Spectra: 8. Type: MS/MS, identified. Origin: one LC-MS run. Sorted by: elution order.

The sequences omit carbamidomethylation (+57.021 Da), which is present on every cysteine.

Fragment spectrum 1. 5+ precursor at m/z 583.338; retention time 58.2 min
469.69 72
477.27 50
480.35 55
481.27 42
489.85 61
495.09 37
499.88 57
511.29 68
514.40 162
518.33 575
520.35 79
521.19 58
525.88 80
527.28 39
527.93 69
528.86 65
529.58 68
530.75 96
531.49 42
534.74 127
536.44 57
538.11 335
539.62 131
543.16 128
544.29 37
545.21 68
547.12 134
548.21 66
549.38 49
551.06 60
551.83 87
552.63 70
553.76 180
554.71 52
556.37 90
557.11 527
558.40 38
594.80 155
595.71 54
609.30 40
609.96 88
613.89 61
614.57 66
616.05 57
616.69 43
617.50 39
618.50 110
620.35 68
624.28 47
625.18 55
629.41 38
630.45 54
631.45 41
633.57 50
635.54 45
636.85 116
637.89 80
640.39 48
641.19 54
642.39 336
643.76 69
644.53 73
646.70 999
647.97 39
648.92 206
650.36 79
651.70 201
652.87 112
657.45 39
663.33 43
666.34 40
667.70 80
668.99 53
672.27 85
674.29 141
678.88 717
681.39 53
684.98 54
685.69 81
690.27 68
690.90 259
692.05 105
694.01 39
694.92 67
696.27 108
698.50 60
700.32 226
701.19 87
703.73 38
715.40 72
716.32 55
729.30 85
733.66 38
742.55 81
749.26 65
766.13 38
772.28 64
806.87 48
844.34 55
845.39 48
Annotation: 538.11 b13+++, 729.30 b6, 742.55 b12++
Peptide call: DSKLREDLERLKKIQTHRGLRHAL (firm)
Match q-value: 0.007

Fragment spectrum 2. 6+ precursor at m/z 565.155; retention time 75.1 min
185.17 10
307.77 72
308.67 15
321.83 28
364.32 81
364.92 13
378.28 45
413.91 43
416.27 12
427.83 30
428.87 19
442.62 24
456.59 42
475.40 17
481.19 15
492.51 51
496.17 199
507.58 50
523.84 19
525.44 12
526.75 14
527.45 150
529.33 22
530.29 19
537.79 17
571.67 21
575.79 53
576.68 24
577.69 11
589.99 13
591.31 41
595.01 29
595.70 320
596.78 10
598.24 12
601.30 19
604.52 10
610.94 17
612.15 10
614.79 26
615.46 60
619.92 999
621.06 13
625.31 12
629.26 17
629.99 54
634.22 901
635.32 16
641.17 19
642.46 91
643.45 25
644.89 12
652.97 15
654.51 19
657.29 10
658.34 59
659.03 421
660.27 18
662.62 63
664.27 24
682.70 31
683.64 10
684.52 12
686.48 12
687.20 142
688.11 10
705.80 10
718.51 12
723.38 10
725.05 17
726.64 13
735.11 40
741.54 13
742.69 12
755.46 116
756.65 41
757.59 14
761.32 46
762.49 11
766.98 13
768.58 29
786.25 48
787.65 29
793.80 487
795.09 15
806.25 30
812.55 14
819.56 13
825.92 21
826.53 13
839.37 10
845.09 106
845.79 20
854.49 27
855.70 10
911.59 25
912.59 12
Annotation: 529.33 b5, 642.46 b6, 643.45 b6 iso1, 755.46 b7, 756.65 b7 iso1, 793.80 y24+++, 845.09 y26+++, 854.49 b8, 911.59 b9, 912.59 b9 iso1
Peptide call: AGMRLILVGPPGAGKGTQAPNIQKKYGIAHLATG (firm)
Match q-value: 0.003

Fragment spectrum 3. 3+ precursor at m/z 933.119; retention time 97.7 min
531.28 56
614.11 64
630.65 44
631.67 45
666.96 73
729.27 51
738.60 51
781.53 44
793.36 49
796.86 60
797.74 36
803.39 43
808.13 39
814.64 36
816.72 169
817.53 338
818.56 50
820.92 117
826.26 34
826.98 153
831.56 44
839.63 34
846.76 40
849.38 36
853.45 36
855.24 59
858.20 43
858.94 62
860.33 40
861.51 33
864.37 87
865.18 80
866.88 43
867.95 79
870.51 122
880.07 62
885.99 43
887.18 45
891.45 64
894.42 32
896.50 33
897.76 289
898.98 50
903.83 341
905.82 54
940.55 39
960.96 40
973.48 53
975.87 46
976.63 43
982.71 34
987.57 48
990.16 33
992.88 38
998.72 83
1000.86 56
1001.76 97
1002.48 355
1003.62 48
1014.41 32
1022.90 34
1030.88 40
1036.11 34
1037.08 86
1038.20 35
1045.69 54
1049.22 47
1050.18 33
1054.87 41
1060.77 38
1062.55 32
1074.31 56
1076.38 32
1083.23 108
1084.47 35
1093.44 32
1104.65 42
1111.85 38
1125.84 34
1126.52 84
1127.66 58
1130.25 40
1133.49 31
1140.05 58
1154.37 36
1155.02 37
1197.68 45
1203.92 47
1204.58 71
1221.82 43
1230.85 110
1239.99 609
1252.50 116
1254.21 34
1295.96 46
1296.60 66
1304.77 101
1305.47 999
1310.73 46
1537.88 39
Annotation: 826.98 b25+++, 849.38 y8, 860.33 b8, 870.51 b26+++, 897.76 b27-H2O+++ or b27-NH3+++, 903.83 b27+++, 1083.23 b22++, 1230.85 b25-H2O++, 1239.99 b25++, 1305.47 b26++
Peptide call: DKATNKDSSITVAGSSGLTDSEIEAMVA (good)
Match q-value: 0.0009

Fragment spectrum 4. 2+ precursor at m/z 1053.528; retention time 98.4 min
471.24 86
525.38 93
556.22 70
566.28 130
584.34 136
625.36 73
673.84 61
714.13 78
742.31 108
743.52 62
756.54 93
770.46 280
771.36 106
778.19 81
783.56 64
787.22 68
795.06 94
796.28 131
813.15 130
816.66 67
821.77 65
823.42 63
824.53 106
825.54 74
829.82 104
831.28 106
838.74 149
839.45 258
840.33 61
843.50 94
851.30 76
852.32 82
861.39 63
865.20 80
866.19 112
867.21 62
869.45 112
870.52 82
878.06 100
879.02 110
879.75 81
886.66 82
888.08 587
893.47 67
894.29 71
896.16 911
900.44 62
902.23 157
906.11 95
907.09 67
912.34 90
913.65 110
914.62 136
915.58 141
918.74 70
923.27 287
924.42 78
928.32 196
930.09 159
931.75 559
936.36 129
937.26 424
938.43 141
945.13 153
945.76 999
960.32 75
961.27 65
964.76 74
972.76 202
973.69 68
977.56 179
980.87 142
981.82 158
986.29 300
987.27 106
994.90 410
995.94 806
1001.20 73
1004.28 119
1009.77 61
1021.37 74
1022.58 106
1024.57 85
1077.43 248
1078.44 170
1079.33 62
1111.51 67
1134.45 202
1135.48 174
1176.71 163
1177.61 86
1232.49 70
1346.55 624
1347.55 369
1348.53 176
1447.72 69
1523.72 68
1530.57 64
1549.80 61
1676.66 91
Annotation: 471.24 b4, 556.22 a5, 566.28 b5-H2O, 584.34 b5, 742.31 a6 or y8-H2O, 770.46 b6, 771.36 b6 iso1, 896.16 b16++, 912.34 b7-H2O, 945.76 b17++, 994.90 b18++, 995.94 y18++, 1077.43 b8, 1078.44 b8 iso1, 1134.45 b9, 1135.48 b9 iso1, 1176.71 y12, 1177.61 y12 iso1, 1346.55 b11, 1347.55 b11 iso1, 1447.72 b12, 1530.57 b13-H2O, 1676.66 b15
Peptide call: DARKIWCFGPDTTGANVVV (firm)
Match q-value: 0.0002

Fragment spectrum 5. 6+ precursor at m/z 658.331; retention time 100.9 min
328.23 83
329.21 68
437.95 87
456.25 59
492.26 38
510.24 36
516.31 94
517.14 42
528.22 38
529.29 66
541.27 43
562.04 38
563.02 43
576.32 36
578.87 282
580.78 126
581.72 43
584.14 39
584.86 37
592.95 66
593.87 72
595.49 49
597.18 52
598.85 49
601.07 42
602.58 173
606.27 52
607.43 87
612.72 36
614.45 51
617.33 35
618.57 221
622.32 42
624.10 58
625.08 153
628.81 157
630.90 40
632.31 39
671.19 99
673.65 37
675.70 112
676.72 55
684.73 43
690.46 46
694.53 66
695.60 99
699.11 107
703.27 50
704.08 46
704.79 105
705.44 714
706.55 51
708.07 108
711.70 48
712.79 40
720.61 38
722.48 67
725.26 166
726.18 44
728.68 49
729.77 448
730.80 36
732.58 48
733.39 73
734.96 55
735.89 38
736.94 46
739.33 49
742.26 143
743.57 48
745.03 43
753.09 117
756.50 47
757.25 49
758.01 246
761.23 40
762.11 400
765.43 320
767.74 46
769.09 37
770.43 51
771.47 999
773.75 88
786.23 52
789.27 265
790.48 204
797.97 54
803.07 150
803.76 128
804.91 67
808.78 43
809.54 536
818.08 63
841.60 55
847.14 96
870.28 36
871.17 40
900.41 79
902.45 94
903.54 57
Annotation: 437.95 y7++, 456.25 b4, 516.31 b9++, 690.46 y5, 705.44 y18+++, 771.47 y20+++ or b7-H2O, 789.27 b7, 809.54 y21+++, 902.45 b8, 903.54 b8 iso1
Peptide call: DKLVGEFIESECINPTFIIGHPQMMSPLAKYHRS (firm)
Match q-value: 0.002

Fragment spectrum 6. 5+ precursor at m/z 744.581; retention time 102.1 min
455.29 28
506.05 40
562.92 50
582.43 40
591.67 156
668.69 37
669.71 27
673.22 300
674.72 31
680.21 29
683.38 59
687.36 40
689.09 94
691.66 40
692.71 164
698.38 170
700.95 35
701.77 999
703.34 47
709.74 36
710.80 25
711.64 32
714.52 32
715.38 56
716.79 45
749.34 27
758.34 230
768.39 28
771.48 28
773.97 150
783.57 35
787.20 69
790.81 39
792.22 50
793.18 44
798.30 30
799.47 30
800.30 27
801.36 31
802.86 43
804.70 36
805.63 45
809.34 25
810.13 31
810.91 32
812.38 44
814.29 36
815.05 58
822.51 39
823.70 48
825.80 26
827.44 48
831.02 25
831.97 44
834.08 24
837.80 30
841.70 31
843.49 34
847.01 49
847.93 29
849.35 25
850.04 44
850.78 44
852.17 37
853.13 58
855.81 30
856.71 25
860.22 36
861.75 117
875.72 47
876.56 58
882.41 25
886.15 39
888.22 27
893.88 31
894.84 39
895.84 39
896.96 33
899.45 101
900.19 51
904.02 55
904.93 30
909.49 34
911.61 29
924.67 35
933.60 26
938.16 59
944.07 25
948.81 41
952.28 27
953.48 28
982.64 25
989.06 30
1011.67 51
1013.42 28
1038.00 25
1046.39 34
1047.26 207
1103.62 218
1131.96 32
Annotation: 591.67 y12++, 673.22 y13++, 698.38 y7-NH3 or b17+++, 701.77 y14++, 715.38 y7, 758.34 y15++, 812.38 b6, 899.45 y25+++, 909.49 y9
Peptide call: DWPREKLVDYFKNDTLAIIGYGSQGHGQGLNAR (good)
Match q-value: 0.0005

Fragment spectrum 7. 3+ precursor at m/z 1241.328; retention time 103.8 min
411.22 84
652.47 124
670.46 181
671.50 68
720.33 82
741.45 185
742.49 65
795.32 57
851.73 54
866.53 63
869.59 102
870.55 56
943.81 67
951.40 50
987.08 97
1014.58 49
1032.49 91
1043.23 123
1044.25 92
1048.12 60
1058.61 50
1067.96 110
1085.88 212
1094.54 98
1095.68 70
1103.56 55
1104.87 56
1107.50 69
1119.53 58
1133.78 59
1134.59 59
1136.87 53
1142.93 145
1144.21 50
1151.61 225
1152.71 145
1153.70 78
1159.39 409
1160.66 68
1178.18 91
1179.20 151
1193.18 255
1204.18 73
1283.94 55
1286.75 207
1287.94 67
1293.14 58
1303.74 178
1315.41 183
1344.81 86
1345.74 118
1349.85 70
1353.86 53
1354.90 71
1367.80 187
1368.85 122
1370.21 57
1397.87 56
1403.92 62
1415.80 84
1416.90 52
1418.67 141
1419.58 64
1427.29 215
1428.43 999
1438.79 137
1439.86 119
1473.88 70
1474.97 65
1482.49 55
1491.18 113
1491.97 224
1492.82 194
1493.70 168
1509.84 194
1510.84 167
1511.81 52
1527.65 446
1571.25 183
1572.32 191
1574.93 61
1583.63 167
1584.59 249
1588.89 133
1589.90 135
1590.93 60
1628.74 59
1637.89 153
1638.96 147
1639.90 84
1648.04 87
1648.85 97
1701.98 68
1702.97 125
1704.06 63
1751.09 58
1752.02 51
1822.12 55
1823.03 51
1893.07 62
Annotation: 411.22 b4-H2O, 652.47 b6-H2O, 670.46 b6, 671.50 b6 iso1, 720.33 y7-H2O or y14++, 741.45 b7, 742.49 b7 iso1, 866.53 y8, 869.59 b8, 870.55 b8 iso1, 1043.23 b19++, 1058.61 y21-H2O++, 1067.96 y21++, 1094.54 y10, 1095.68 y10 iso1, 1134.59 y11-NH3, 1142.93 b21++, 1151.61 y11, 1152.71 y11 iso1, 1178.18 b22++, 1344.81 b12, 1367.80 y13, 1368.85 y13 iso1, 1427.29 y27++, 1428.43 b27++, 1438.79 y14, 1439.86 y14 iso1, 1473.88 b13, 1474.97 b13 iso1, 1491.18 y28++, 1509.84 y15, 1510.84 y15 iso1, 1571.25 b30++, 1583.63 y30++, 1588.89 b14, 1589.90 b14 iso1, 1637.89 y16, 1638.96 y16 iso1, 1701.98 b15, 1751.09 y17, 1752.02 y17 iso1, 1822.12 y18, 1823.03 y18 iso1, 1893.07 y19
Peptide call: DLTVKLAKPTNYEDIKAAIKAASEGPMKGVLGYTE (firm)
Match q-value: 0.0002

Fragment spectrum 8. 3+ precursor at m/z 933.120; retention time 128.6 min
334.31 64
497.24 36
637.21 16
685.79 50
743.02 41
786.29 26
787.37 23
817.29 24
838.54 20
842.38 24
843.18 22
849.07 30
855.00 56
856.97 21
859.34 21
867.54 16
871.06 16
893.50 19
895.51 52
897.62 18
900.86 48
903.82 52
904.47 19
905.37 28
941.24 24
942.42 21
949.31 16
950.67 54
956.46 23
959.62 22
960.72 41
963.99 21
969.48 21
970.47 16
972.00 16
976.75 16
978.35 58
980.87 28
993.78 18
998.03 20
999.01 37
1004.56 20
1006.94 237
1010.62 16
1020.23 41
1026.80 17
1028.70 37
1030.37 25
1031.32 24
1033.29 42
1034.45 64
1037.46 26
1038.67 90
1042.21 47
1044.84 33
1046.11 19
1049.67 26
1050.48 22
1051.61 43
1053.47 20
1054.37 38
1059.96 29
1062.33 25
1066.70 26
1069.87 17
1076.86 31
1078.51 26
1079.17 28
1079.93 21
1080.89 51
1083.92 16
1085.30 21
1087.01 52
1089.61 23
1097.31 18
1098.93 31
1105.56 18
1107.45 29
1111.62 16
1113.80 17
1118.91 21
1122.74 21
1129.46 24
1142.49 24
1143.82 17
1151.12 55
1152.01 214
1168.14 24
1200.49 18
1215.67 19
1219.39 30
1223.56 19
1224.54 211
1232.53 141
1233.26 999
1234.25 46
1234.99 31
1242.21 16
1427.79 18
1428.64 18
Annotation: 334.31 y3, 497.24 y4, 786.29 y6, 1006.94 b18++, 1151.12 b20++, 1224.54 b21-NH3++, 1232.53 b21++
Peptide call: DILAKDHSPFFVLNSDVICEYPFA (good)
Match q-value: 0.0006

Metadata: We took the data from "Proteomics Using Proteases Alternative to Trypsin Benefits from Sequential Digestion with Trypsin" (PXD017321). The sample was sourced from Schizosaccharomyces pombe OY26. Recorded for this sample: strain: oy26; material: whole cell lysate; extract: in-gel digest with AspN. The digestion used Asp-N. Instrument = LTQ Orbitrap Elite; fragmentation = CID. The fragment scans are low resolution (about ±0.5 m/z).